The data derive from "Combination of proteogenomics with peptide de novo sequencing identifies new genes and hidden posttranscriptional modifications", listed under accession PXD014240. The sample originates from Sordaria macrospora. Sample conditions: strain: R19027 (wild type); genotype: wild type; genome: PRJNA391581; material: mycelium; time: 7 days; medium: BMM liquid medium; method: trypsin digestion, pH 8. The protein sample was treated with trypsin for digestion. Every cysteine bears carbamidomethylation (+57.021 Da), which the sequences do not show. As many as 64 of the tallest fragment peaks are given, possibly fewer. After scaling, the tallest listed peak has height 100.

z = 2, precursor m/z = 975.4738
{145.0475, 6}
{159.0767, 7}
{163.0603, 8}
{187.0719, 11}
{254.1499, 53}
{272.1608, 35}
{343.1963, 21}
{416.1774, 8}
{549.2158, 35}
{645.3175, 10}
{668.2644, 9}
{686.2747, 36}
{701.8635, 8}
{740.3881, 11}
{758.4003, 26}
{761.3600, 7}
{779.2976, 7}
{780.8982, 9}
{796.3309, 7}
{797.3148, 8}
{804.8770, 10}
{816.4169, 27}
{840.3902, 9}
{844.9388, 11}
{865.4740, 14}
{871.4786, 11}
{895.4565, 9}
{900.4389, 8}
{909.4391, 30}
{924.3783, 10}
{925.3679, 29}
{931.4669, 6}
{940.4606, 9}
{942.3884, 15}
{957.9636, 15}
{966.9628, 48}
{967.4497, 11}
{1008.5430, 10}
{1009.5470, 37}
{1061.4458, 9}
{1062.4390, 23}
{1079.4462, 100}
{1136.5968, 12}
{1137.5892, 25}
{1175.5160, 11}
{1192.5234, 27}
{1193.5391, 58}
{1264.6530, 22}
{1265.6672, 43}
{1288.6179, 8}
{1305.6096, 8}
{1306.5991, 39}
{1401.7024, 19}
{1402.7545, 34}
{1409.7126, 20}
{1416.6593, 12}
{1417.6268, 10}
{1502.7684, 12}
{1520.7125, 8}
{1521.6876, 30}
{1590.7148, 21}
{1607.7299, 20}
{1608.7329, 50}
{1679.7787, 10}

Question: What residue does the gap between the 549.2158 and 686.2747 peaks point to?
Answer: A difference of 137.0589 is observed; it matches histidine (H), residue mass 137.0589.

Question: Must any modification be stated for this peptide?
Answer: The answer is no.

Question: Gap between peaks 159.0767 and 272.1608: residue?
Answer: It works out to 113.0841, which fits leucine or isoleucine (L/I) (residue mass 113.0841).

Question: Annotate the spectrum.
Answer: {"y6": 549.2158, "y7": 686.2747, "y9": 942.3884, "y10": 1079.4462, "y11": 1192.5234, "y12": 1305.6096, "y14": 1520.7125, "y15": 1607.7299, "b2": 159.0767, "b3": 272.1608, "b4": 343.1963, "b7": 645.3175, "b8": 758.4003, "b9": 871.4786, "b10": 1008.5430, "b11": 1136.5968, "b12": 1264.6530, "b13": 1401.7024, "b14": 1502.7684, "y7-H2O": 668.2644, "y8-H2O": 796.3309, "y8-NH3": 797.3148, "y9-H2O": 924.3783, "y9-NH3": 925.3679, "y10-H2O": 1061.4458, "y10-NH3": 1062.4390, "y11-NH3": 1175.5160, "y13-NH3": 1416.6593, "y15-NH3": 1590.7148, "b3-H2O": 254.1499, "b8-H2O": 740.3881, "b18-NH3^2": 900.4389, "prec-NH3^2": 966.9628, "int(GE)": 187.0719}

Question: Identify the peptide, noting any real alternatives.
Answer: ASLASSQLLHQQHTGAGED (confidence 99%)